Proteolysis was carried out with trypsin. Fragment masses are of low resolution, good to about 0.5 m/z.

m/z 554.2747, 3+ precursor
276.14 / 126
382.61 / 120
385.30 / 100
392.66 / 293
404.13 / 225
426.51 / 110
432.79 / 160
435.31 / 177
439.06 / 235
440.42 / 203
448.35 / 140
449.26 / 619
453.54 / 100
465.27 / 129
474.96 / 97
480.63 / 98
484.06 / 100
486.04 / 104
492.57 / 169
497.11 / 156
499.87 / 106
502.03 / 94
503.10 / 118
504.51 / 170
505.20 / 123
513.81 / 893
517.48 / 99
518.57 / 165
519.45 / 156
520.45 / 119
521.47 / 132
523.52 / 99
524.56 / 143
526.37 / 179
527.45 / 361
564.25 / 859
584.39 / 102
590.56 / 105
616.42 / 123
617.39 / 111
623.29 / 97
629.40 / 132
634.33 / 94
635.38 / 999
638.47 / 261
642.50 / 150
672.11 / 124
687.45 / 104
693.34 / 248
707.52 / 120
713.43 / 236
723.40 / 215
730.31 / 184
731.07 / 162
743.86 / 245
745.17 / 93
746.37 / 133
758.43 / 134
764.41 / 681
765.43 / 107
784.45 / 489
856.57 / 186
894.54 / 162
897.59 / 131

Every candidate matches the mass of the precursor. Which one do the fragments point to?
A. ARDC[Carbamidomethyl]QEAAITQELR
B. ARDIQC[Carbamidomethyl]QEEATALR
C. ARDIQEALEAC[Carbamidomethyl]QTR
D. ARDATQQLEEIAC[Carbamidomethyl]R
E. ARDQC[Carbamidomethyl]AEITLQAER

Answer: C

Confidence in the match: 0.99
Fragment ions: y2 at 276.14 | b7^2 at 392.66 | b8^2 at 449.26 | y8^2 at 474.96 | b9^2 at 513.81 | y4 at 564.25 | b5 at 584.39 | b11^2 at 629.40 | y5 at 635.38 | b12^2 at 693.34 | b6 at 713.43 | b13^2 at 743.86 | y6-H2O at 746.37 | y6 at 764.41 | y6 isotope at 765.43 | b7 at 784.45 | b8 at 897.59